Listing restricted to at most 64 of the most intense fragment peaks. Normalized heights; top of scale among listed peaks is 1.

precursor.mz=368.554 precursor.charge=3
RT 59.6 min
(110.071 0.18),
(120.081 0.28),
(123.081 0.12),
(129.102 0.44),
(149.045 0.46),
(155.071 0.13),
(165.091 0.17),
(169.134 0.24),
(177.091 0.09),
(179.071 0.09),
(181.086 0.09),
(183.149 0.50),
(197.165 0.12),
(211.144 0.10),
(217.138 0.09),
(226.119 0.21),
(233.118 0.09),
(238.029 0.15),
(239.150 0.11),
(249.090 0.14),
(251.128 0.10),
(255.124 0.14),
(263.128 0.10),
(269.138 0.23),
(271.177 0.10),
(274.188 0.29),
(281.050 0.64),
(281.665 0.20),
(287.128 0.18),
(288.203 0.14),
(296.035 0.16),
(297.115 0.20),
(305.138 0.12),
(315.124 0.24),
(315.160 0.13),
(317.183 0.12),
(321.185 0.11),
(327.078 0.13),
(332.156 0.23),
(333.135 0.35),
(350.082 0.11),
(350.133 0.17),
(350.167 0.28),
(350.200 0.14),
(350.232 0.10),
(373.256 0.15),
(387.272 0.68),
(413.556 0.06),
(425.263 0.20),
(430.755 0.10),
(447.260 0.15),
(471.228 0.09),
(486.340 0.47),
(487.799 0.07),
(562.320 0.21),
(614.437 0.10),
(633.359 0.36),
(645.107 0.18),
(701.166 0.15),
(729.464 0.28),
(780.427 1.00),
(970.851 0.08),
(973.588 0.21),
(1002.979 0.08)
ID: LPIFAHHRL (99%)
Modifications: none
Monoisotopic mass: 1102.6400 Da
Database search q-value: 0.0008
Neutral mass: 1102.640 Da
Order taken from the database: L1-P2, R8-L9
Peak assignments:
- 288.203: y2
- 425.263: y3
- 562.320: y4
- 281.665: y4^2
- 633.359: y5
- 317.183: y5^2
- 780.427: y6
- 447.260: y7^2
- 211.144: b2
- 271.177: y2-NH3
- 183.149: a2
- 110.071: immonium H
- 120.081: immonium F
Looks chimeric with: KLMDKVVRL, charge 3, m/z 367.90; its peaks: y3 387.272, y4 486.340, y5 614.437, y6 729.464, y8 973.588

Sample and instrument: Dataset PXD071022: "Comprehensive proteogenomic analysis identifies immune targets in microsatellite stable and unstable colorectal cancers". The sample originates from Homo sapiens. Conditions of this sample: material: primary tumor tissue (rectum); clinical group: rectum adenocarcinoma; extract: HLA class I peptides (W6/32 immunoprecipitation). Protease: none. Source instrument: Orbitrap Ascend.